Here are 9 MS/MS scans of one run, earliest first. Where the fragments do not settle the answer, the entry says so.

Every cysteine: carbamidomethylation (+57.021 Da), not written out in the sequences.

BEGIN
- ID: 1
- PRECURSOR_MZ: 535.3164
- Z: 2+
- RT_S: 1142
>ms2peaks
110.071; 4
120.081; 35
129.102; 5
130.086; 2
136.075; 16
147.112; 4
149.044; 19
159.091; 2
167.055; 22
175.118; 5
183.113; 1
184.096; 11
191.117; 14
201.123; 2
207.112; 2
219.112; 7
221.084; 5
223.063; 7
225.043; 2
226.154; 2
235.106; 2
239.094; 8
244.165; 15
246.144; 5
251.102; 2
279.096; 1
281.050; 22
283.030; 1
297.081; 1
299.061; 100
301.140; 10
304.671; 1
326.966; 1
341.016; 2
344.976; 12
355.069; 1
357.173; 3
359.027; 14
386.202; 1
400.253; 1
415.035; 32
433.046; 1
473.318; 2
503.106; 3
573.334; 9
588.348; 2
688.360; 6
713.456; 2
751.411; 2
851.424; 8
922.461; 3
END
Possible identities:
#1 K(+100.02)QLTVGVPK (prob. 40%)
Peak assignments:
147.112 y1
244.165 y2
400.253 y4
713.456 y7
357.173 b2
129.102 y1-18
130.086 y1-17
226.154 y2-18
201.123 a1

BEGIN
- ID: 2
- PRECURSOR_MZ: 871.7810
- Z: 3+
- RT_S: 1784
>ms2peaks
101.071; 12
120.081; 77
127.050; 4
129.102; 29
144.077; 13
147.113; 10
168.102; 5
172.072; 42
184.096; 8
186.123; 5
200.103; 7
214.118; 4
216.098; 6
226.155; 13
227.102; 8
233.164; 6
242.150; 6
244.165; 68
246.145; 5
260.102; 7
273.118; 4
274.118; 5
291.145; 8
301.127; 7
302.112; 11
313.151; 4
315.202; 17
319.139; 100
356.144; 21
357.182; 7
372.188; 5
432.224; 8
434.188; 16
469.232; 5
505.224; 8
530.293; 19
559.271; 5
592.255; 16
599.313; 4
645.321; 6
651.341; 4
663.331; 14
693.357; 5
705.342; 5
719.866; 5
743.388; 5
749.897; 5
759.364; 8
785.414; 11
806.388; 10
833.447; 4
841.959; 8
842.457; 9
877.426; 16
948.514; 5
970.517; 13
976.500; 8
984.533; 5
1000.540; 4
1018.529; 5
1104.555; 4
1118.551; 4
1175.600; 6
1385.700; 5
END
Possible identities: no peptide assigned

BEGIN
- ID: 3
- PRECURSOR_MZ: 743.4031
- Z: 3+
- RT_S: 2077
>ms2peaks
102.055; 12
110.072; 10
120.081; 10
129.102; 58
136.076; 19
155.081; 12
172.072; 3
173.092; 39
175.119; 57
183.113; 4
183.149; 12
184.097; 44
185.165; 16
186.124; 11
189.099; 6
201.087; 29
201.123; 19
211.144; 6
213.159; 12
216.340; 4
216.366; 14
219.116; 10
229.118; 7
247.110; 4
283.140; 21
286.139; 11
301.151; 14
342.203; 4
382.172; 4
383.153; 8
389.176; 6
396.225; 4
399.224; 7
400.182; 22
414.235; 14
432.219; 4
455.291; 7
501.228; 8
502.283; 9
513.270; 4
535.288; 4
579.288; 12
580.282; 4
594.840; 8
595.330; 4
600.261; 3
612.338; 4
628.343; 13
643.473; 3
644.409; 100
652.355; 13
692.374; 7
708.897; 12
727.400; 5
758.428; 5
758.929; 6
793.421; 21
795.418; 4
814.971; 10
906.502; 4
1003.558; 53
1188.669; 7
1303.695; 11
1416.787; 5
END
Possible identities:
#1 AENGK(+100.02)LVIN(+0.98)GKPITIFQER (prob. 90%)
Error: +1.2 ppm | Intensity explained: 46%
Peak assignments:
175.119 y1
432.219 y3
579.288 y4
692.374 y5
793.421 y6
906.502 y7
1003.558 y8
502.283 y8(2+)
1188.669 y10
594.840 y10(2+)
1303.695 y11
652.355 y11(2+)
1416.787 y12
708.897 y12(2+)
758.428 y13(2+)
814.971 y14(2+)
201.087 b2
600.261 b5
173.092 a2
286.139 internal-IN(+0.98)G
301.151 internal-N(+0.98)GK
399.224 internal-GK(+100.02)L
400.182 internal-NGK(+100.02)
414.235 internal-IN(+0.98)GK
513.270 internal-NGK(+100.02)L
102.055 Imm-E
120.081 Imm-F
758.929 y13(2+) isotope

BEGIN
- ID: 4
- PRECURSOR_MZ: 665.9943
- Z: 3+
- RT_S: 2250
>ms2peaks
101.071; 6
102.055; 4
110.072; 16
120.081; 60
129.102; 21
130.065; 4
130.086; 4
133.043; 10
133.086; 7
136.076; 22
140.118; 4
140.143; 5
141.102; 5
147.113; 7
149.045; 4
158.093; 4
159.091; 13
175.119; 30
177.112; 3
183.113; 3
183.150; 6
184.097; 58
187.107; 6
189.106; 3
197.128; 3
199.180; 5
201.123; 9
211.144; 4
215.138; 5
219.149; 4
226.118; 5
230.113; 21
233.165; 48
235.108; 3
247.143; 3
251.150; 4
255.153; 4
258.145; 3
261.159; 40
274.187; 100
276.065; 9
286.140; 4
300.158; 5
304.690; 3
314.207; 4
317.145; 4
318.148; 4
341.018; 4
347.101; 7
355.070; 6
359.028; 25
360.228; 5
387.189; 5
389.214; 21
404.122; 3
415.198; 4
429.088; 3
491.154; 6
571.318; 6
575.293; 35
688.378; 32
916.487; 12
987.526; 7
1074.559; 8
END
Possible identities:
#1 LFVSGACDASAK(+100.02)LWDVR as its M+1 isotope (prob. 90%)
Intensity explained: 62% | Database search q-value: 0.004 | Protein: Guanine nucleotide-binding protein G(I)/G(S)/G(T) subunit beta-1 (Gnb1, P62874)
Peak assignments:
175.119 y1
274.187 y2
389.214 y3
575.293 y4
688.378 y5
916.487 y6
987.526 y7
1074.559 y8
261.159 b2
360.228 b3
158.093 y1-17
233.165 a2
187.107 internal-VS
219.149 internal-FV-28
230.113 internal-ASA
247.143 internal-FV
276.065 internal-CD
347.101 internal-ACD
387.189 internal-SAK(+100.02)
404.122 internal-GACD
415.198 internal-LWD
120.081 Imm-F
133.043 Imm-C(cam)
159.091 Imm-W

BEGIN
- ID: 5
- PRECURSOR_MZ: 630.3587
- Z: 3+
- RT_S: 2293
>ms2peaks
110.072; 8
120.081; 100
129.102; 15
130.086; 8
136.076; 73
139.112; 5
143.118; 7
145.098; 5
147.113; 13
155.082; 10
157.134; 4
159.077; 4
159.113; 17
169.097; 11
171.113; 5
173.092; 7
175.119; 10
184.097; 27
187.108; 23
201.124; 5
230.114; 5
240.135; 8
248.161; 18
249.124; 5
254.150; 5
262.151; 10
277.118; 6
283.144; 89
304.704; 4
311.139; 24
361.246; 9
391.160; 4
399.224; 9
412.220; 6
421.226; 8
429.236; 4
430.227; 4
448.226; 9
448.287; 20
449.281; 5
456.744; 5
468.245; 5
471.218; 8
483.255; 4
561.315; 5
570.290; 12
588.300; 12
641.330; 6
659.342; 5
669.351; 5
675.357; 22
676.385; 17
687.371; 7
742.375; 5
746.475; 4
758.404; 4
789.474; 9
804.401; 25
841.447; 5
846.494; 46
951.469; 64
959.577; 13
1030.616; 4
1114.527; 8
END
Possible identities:
#1 VSATTGAVATALGLK(+100.02)SLTK (prob. 90%)
Error: +1.4 ppm | Intensity explained: 30% | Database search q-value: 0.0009 | Protein: Sideroflexin-3 (Sfxn3, Q91V61) | Specificity: one end was not made by the enzyme
Peak assignments:
147.113 y1
248.161 y2
361.246 y3
676.385 y5
789.474 y6
846.494 y7
959.577 y8
1030.616 y9
187.108 b2
588.300 b7
687.371 b8
758.404 b9
129.102 y1-18
130.086 y1-17
169.097 b2-18
240.135 b3-18
570.290 b7-18
669.351 b8-18
841.447 b10-18
159.113 a2
230.114 internal-TGA
399.224 internal-GLK(+100.02)
429.236 internal-LK(+100.02)S

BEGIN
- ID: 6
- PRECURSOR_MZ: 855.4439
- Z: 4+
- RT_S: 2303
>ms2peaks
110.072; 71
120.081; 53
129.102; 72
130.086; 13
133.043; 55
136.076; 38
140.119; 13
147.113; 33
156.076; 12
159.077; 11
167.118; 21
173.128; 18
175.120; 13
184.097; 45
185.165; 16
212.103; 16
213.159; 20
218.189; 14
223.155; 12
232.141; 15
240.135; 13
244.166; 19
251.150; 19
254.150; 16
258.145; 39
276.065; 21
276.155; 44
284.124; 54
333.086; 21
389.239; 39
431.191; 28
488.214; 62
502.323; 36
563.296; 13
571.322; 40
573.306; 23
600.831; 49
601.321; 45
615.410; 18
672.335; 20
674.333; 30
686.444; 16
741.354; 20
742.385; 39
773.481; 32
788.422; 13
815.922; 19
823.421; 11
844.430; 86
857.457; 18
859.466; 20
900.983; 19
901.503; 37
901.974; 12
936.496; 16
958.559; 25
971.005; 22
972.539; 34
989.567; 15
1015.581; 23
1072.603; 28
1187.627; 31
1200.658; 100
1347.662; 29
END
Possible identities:
#1 IVVHMAHALK(+100.02)PGEFGLASICN(+0.98)GGGGASALLIEK (prob. 90%)
Error: +1.2 ppm | Intensity explained: 73% | Protein: Acetyl-CoA acetyltransferase, mitochondrial (Acat1, Q8QZT1)
Peak assignments:
147.113 y1
276.155 y2
389.239 y3
502.323 y4
615.410 y5
686.444 y6
773.481 y7
958.559 y10
1015.581 y11
1072.603 y12
1187.627 y13
1347.662 y14
674.333 y14(2+)
213.159 b2
788.422 b7
859.466 b8
972.539 b9
1200.658 b10
600.831 b10(2+)
742.385 b13(2+)
815.922 b14(2+)
844.430 b15(2+)
563.296 b15(3+)
900.983 b16(2+)
936.496 b17(2+)
129.102 y1-18
130.086 y1-17
258.145 y2-18
857.457 y18-18(2+)
971.005 b18-18(2+)
185.165 a2
159.077 internal-AS
276.065 internal-CN(+0.98)
284.124 internal-PGE
333.086 internal-CN(+0.98)G
431.191 internal-PGEF
488.214 internal-PGEFG
110.072 Imm-H
120.081 Imm-F
133.043 Imm-C(cam)

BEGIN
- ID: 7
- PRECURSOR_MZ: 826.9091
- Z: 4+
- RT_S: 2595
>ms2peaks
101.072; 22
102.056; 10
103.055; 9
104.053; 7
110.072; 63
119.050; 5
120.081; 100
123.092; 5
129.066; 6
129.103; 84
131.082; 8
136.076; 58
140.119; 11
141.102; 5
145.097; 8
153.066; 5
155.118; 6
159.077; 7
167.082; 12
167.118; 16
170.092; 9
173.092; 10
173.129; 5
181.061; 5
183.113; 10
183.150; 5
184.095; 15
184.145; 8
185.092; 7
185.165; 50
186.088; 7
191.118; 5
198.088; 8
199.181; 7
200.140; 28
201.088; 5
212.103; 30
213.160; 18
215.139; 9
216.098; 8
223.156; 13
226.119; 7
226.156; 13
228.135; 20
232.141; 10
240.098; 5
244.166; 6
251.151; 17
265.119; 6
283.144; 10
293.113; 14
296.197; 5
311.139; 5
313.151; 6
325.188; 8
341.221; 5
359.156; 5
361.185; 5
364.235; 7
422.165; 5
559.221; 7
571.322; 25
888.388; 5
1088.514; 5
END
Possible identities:
#1 VITAFNDGLNHLDSLK(+100.02)GTFASLSELHCDK as its M+2 isotope (prob. 40%)
Peak assignments:
422.165 y3
559.221 y4
888.388 y7
1088.514 y9
213.160 b2
129.103 y1-18
296.197 b3-18
185.165 a2
102.056 Imm-E
110.072 Imm-H
120.081 Imm-F

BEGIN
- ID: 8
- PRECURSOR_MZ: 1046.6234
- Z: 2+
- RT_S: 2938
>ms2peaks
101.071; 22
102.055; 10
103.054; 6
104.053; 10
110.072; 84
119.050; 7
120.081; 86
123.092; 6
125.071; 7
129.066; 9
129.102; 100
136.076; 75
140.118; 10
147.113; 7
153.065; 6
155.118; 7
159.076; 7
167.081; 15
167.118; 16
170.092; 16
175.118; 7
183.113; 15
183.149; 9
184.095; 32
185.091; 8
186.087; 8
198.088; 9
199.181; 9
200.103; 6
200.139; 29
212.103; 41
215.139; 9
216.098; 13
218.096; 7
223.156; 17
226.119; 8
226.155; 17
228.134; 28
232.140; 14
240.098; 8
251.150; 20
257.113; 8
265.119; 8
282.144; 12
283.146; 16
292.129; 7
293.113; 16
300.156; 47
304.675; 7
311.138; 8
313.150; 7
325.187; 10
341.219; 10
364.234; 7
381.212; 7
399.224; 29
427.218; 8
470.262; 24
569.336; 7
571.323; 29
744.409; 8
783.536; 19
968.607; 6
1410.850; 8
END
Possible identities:
#1 AK(+100.02)VAVLGASGGIGQPLSLLLK (prob. 40%)
Peak assignments:
147.113 y1
783.536 y7
968.607 y9
1410.850 y15
300.156 b2
399.224 b3
470.262 b4
569.336 b5
129.102 y1-18
282.144 b2-18
381.212 b3-18
101.071 Imm-Q

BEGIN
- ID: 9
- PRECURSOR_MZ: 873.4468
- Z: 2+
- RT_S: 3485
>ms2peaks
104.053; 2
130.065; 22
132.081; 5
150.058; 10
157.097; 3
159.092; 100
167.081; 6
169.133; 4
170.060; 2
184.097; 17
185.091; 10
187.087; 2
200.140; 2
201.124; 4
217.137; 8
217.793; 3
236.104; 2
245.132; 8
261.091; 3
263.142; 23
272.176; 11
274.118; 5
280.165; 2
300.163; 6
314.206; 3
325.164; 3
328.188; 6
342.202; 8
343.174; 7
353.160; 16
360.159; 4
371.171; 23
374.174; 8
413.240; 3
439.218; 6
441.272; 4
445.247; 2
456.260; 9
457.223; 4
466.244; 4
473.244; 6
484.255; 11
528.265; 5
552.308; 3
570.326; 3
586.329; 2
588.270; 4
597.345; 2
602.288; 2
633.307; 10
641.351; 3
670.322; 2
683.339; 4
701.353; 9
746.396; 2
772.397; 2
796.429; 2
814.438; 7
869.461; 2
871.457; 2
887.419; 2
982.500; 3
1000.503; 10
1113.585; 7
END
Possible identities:
#1 LMEVK(+100.02)LGELPSWIM (prob. 90%)
Error: +0.6 ppm | Intensity explained: 71% | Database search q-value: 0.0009 | Protein: ATP synthase F(0) complex subunit f, mitochondrial (Atp5mf, P56135) | Specificity: one end was not made by the enzyme
Peak assignments:
150.058 y1
263.142 y2
633.307 y5
746.396 y6
245.132 b2
374.174 b3
473.244 b4
701.353 b5
814.438 b6
871.457 b7
1000.503 b8
1113.585 b9
683.339 b5-18
796.429 b6-18
982.500 b8-18
217.137 a2
445.247 a4
157.097 internal-PS-28
167.081 internal-PS-18
185.091 internal-PS
261.091 internal-ME
274.118 internal-SW
314.206 internal-K(+100.02)L-28
328.188 internal-VK(+100.02)
342.202 internal-K(+100.02)L
353.160 internal-PSW-18
360.159 internal-MEV
371.171 internal-PSW
413.240 internal-LGEL
441.272 internal-VK(+100.02)L
484.255 internal-LPSW
528.265 internal-K(+100.02)LGE
588.270 internal-MEVK(+100.02)
104.053 Imm-M
159.092 Imm-W

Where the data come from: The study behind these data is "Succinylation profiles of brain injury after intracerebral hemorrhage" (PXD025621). The sample analysed here came from Mus musculus. The digestion used trypsin. The measurements used Q Exactive HF as the mass spectrometer and HCD for fragmentation.